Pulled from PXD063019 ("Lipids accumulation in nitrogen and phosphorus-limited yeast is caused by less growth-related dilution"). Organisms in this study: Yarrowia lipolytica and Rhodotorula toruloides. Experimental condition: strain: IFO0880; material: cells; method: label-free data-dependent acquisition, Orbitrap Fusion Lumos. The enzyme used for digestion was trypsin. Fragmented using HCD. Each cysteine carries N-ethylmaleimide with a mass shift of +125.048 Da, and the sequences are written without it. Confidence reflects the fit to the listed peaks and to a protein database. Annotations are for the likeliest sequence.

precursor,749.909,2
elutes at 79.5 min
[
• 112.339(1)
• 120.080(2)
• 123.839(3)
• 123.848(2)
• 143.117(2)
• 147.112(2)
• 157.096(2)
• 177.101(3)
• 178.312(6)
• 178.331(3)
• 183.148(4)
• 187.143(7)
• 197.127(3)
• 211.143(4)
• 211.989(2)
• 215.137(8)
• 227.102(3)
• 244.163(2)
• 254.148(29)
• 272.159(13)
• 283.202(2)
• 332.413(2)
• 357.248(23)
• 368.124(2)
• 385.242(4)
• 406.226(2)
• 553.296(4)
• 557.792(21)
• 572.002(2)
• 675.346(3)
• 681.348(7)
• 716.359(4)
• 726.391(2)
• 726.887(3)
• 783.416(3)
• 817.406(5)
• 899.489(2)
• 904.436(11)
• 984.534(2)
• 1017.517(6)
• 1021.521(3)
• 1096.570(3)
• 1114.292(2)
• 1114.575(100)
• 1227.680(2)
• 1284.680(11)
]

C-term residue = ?
K = lysine.

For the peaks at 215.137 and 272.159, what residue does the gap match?
Subtraction gives 57.022, which matches the residue mass of glycine (G) (57.021).

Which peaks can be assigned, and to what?
y1	147.112
y4	406.226
y5	553.296
y6	716.359
y7	817.406
y8	904.436
y9	1017.517
y10	1114.575
y10²⁺	557.792
y12	1284.680
b2	215.137
b3	272.159
b4	385.242
y10-H2O	1096.570
b2-H2O	197.127
b3-H2O	254.148
a2	187.143
a3	244.163
a4	357.248
LP-CO internal	183.148
LP internal	211.143
F immonium	120.080

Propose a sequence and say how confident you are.
LTGLPLSTYFSATK
Chance of being right: 0.99

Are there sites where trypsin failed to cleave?
The peptide contains none.

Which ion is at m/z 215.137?
The ion b2 accounts for m/z 215.137: the first 2 residues (LT), charge 1+.

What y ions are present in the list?
y1, y4, y5, y6, y7, y8, y9, y10 and y12.

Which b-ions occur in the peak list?
b2, b3 and b4.